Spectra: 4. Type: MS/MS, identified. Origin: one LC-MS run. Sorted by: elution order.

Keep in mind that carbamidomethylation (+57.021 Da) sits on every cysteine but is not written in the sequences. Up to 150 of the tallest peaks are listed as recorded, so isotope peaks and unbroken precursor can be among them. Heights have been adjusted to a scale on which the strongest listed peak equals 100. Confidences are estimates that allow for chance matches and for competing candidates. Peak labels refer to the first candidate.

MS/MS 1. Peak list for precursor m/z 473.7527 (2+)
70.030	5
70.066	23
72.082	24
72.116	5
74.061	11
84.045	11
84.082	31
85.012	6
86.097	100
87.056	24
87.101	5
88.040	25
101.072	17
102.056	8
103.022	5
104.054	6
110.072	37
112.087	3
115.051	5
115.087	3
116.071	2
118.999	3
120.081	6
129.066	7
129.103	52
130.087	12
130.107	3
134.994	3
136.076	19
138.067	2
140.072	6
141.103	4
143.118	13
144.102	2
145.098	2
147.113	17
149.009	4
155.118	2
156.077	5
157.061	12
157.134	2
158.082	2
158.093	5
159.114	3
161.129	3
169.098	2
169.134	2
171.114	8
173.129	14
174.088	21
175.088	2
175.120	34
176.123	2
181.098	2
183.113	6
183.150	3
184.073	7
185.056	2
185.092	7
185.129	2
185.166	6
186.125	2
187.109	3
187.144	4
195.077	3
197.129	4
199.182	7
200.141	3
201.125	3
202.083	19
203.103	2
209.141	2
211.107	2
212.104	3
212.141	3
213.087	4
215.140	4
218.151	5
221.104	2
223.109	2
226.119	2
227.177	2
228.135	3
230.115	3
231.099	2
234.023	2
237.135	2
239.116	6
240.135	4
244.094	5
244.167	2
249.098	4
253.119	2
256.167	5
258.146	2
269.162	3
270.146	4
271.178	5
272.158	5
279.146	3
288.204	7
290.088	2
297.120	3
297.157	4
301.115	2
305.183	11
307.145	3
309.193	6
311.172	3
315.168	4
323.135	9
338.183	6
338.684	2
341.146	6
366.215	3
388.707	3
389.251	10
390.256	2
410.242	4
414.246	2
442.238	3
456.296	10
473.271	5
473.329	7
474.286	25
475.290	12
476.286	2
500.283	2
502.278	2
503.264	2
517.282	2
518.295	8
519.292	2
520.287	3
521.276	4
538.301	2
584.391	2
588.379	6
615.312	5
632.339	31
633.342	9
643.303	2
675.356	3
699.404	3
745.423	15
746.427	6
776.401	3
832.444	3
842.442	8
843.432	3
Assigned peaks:
| m/z | ion |
|---|---|
| 175.120 | y1 +R |
| 288.204 | y2 +L |
| 389.251 | y3 +T |
| 518.295 | y4 +E |
| 632.339 | y5 +N |
| 745.423 | y6 +L |
| 202.083 | b2 +NS |
| 315.168 | b3 +L |
| 158.093 | y1-NH3 |
| 271.178 | y2-NH3 |
| 500.283 | y4-H2O |
| 615.312 | y5-NH3 |
| 184.073 | b2-H2O |
| 185.056 | b2-NH3 |
| 297.157 | b3-H2O |
| 87.056 | a1 |
| 174.088 | a2 |
| 74.061 | immonium T |
| 84.045 | immonium E-H2O |
| 86.097 | immonium L/I |
| 102.056 | immonium E |
| 112.087 | immonium R-NH3 |
| 87.101 | immonium L/I isotope |
| 176.123 | y1 isotope |
| 390.256 | y3 isotope |
| 633.342 | y5 isotope |
| 746.427 | y6 isotope |
Peptide: NSLNETLR (99%)
Mods: none | Molecular formula: C38H67N13O15 | Explained intensity: 33% | Protein match: Histidinol-phosphate aminotransferase (hisC, A0A2C9CC12)

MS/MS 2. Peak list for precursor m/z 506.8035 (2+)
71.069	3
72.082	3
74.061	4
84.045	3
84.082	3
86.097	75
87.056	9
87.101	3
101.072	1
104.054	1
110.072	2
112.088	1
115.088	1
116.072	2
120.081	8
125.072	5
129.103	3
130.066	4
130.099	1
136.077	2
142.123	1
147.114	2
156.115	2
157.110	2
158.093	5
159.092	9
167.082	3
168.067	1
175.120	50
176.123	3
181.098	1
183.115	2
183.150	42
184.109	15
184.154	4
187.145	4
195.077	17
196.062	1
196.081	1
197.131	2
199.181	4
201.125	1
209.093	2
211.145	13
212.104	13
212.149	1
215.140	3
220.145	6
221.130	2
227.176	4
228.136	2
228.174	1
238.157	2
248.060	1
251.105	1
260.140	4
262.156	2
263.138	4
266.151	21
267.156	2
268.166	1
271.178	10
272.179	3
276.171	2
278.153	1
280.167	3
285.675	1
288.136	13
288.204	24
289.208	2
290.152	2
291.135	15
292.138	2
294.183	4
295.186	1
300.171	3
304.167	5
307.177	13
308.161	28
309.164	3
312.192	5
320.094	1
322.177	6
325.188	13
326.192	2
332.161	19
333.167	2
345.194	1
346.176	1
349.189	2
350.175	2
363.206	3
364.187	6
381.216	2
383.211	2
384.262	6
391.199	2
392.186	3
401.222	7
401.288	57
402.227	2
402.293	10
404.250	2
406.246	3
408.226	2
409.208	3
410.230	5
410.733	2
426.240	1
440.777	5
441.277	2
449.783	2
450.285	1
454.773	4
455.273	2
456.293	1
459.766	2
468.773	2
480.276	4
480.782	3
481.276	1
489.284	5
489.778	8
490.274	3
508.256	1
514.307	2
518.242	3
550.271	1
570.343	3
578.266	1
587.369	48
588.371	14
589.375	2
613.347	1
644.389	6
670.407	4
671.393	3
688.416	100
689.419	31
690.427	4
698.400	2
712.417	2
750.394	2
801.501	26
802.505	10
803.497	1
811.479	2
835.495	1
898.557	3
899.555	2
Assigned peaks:
| m/z | ion |
|---|---|
| 175.120 | y1 +R |
| 288.204 | y2 +I |
| 401.288 | y3 +L |
| 587.369 | y4 +W |
| 688.416 | y5 +T |
| 801.501 | y6 +I |
| 898.557 | y7 +P |
| 449.783 | y7²⁺ |
| 212.104 | b2 +NP |
| 325.188 | b3 +I |
| 426.240 | b4 +T |
| 157.110 | y1-H2O |
| 158.093 | y1-NH3 |
| 271.178 | y2-NH3 |
| 384.262 | y3-NH3 |
| 570.343 | y4-NH3 |
| 285.675 | y4-NH3²⁺ |
| 670.407 | y5-H2O |
| 671.393 | y5-NH3 |
| 440.777 | y7-H2O²⁺ |
| 195.077 | b2-NH3 |
| 307.177 | b3-H2O |
| 308.161 | b3-NH3 |
| 408.226 | b4-H2O |
| 409.208 | b4-NH3 |
| 87.056 | a1 |
| 184.109 | a2 |
| 183.150 | int PI-CO |
| 187.145 | int IT-CO |
| 197.131 | int IT-H2O |
| 199.181 | int LI-CO |
| 211.145 | int PI |
| 215.140 | int IT |
| 227.176 | int LI |
| 260.140 | int TW-CO |
| 272.179 | int WL-CO |
| 288.136 | int TW |
| 294.183 | int PIT-H2O |
| 300.171 | int WL |
| 312.192 | int PIT |
| 383.211 | int ITW-H2O |
| 401.222 | int ITW |
| 514.307 | int ITWL |
| 74.061 | immonium T |
| 86.097 | immonium L/I |
| 112.088 | immonium R-NH3 |
| 159.092 | immonium W |
| 87.101 | immonium L/I isotope |
| 176.123 | y1 isotope |
| 184.154 | int PI-CO isotope |
| 196.081 | b2-NH3 isotope |
| 212.149 | int PI isotope |
| 289.208 | y2 isotope |
| 295.186 | int PIT-H2O isotope |
| 309.164 | b3-NH3 isotope |
| 326.192 | b3 isotope |
| 402.227 | int ITW isotope |
| 402.293 | y3 isotope |
| 441.277 | y7-H2O²⁺ isotope |
| 450.285 | y7²⁺ isotope |
| 588.371 | y4 isotope |
| 589.375 | y4 2nd isotope |
| 689.419 | y5 isotope |
| 690.427 | y5 2nd isotope |
| 802.505 | y6 isotope |
| 899.555 | y7 isotope |
Peptide: NPITWLIR (99%)
Mods: none | Molecular formula: C48H77N13O11 | Explained intensity: 75% | Protein match: Nitrite oxidoreductase subunit B (narH, Q1PZD5)

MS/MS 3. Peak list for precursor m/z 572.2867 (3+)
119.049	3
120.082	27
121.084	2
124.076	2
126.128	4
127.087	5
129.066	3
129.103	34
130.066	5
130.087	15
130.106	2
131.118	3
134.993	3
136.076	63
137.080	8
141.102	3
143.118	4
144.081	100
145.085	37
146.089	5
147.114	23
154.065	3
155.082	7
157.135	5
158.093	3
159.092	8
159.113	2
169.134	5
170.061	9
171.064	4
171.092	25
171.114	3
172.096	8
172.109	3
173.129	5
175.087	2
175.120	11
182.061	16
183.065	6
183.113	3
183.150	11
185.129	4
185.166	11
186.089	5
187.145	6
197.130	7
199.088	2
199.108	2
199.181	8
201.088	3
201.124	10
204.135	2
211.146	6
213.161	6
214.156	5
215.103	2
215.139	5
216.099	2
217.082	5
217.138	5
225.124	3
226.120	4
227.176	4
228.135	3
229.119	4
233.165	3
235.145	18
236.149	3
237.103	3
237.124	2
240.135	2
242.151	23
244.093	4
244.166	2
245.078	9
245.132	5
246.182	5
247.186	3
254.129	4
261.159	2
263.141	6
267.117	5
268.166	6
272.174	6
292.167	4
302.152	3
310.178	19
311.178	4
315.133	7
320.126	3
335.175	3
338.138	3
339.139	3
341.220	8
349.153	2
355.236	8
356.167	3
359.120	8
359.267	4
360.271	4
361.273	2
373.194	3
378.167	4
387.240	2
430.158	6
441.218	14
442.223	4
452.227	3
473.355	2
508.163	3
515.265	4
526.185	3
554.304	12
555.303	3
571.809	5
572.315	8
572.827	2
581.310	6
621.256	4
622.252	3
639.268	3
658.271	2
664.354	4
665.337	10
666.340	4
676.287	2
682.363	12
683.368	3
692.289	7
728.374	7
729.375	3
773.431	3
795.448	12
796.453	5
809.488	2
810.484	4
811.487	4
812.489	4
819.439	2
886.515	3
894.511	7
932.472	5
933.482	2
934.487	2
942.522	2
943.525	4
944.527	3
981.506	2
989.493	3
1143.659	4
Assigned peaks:
| m/z | ion |
|---|---|
| 147.114 | y1 +K |
| 310.178 | y2 +Y |
| 441.218 | y3 +M |
| 554.304 | y4 +I |
| 682.363 | y5 +Q |
| 795.448 | y6 +I |
| 894.511 | y7 +V |
| 263.141 | b2 +YV |
| 378.167 | b3 +D |
| 621.256 | b5 +EN |
| 692.289 | b6 +A |
| 129.103 | y1-H2O |
| 130.087 | y1-NH3 |
| 292.167 | y2-H2O |
| 665.337 | y5-NH3 |
| 245.132 | b2-H2O |
| 235.145 | a2 |
| 315.133 | int ENA |
| 341.220 | int VIQ |
| 355.236 | int IQI |
| 359.120 | int DEN |
| 373.194 | int QIM |
| 430.158 | int DENA |
| 136.076 | immonium Y |
| 130.106 | y1-H2O isotope |
| 137.080 | immonium Y isotope |
| 236.149 | a2 isotope |
| 311.178 | y2 isotope |
| 442.223 | y3 isotope |
| 555.303 | y4 isotope |
| 666.340 | y5-NH3 isotope |
| 683.368 | y5 isotope |
| 796.453 | y6 isotope |
Peptide: YVDENAEVIQIMYK (99%)
Mods: none | Molecular formula: C77H119N17O25S | Explained intensity: 34% | Protein match: Hemerythrin HHE cation binding domain protein (KsCSTR_40340, Q1Q7N9)

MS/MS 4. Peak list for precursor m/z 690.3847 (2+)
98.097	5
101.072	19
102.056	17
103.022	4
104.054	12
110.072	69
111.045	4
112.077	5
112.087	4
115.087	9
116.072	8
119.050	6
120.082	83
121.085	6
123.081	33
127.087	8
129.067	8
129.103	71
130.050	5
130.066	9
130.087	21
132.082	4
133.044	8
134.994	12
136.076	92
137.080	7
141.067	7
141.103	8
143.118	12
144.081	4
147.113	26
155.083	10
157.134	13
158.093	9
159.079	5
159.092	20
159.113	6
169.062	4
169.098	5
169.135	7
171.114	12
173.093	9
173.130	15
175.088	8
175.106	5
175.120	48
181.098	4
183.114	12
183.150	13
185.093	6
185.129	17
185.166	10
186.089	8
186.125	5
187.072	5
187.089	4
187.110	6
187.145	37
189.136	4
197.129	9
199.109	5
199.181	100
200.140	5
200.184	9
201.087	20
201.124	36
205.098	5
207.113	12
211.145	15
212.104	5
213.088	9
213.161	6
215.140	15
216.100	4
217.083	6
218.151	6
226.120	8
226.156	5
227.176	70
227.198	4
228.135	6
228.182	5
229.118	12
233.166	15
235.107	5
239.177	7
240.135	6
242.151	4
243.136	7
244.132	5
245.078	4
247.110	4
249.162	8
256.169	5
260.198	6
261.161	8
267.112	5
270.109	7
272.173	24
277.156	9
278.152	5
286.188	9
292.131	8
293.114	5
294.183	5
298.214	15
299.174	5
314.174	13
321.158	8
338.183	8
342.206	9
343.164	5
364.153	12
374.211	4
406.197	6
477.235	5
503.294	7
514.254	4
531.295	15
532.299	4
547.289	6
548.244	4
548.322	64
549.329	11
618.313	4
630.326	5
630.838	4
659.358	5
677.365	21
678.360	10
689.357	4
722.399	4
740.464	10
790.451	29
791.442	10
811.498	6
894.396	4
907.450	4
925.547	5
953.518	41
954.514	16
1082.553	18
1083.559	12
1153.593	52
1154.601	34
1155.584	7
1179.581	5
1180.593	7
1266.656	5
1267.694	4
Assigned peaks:
| m/z | ion |
|---|---|
| 175.120 | y1 +R |
| 338.183 | y2 +Y |
| 548.322 | y4 +PL |
| 677.365 | y5 +E |
| 790.451 | y6 +L |
| 953.518 | y7 +Y |
| 1082.553 | y8 +E |
| 1153.593 | y9 +A |
| 227.176 | b2 +IL |
| 298.214 | b3 +A |
| 158.093 | y1-NH3 |
| 321.158 | y2-NH3 |
| 531.295 | y4-NH3 |
| 659.358 | y5-H2O |
| 199.181 | a2 |
| 314.174 | int LAE |
| 364.153 | int AEY |
| 374.211 | int PLY |
| 406.197 | int EYL |
| 477.235 | int LAEY |
| 102.056 | immonium E |
| 112.087 | immonium R-NH3 |
| 136.076 | immonium Y |
| 137.080 | immonium Y isotope |
| 200.184 | a2 isotope |
| 228.182 | b2 isotope |
| 532.299 | y4-NH3 isotope |
| 549.329 | y4 isotope |
| 954.514 | y7 isotope |
| 1083.559 | y8 isotope |
| 1154.601 | y9 isotope |
Peptide: ILAEYLEPLYR (99%)
Mods: none | Molecular formula: C66H102N14O18 | Explained intensity: 38%

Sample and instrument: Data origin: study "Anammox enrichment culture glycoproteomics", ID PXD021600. Species listed for the study: Candidatus Kuenenia stuttgartensis and Candidatus Brocadia sapporoensis. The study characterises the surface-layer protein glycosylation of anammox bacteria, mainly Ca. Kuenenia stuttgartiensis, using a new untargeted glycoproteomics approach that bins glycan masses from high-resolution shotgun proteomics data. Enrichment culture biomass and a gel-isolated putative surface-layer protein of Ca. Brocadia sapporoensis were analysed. Experimental condition: material: enrichment culture biomass. The digest was prepared with trypsin. Fragment spectra were generated by HCD and measured on Q Exactive.